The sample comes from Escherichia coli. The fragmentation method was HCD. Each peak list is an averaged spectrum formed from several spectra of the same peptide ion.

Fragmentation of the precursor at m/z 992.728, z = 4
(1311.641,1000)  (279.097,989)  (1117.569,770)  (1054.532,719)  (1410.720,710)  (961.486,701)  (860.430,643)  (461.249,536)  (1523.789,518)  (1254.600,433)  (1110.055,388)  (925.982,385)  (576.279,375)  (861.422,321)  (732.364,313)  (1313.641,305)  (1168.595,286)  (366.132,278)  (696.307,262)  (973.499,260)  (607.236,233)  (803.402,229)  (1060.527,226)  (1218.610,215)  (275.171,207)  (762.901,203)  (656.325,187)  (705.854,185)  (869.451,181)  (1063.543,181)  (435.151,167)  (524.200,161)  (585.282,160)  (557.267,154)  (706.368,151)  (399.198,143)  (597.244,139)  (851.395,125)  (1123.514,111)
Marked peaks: 275.171 y2 | 461.249 y3 | 576.279 y4 | 732.364 y6 | 803.402 y7 | 860.430 y8 | 973.499 y9 | 1060.527 y10 | 1117.569 y11 | 1254.600 y12 | 1311.641 y13 | 656.325 y13(2+) | 1410.720 y14 | 705.854 y14(2+) | 1523.789 y15 | 925.982 y18(2+) | 961.486 y19(2+) | 1054.532 y20(2+) | 1218.610 y23(2+) | 279.097 b2 | 366.132 b3 | 524.200 b5 | 1110.055 y21-NH3(2+) | 435.151 b4-H2O | 607.236 b6-H2O | 399.198 ANNV internal | 861.422 y8 iso1
Suggested sequence: YDSSATLDEMKQYTVQWANNVIVGHGSIGAGVDWQK
Confidence: 99%
PTMs: none
Chemical formula: C175H263N47O57S
Theoretical neutral mass: 3966.8847 Da
Bonds covered: 20 of 35
From protein: Vitamin B12 transporter BtuB (btuB, P06129)
Residues: 304-339
Stretches of unproven order: Y1-D2, S4-A5, T6-Y13, T14-Q16, N19-V21, G31-V32, Q35-K36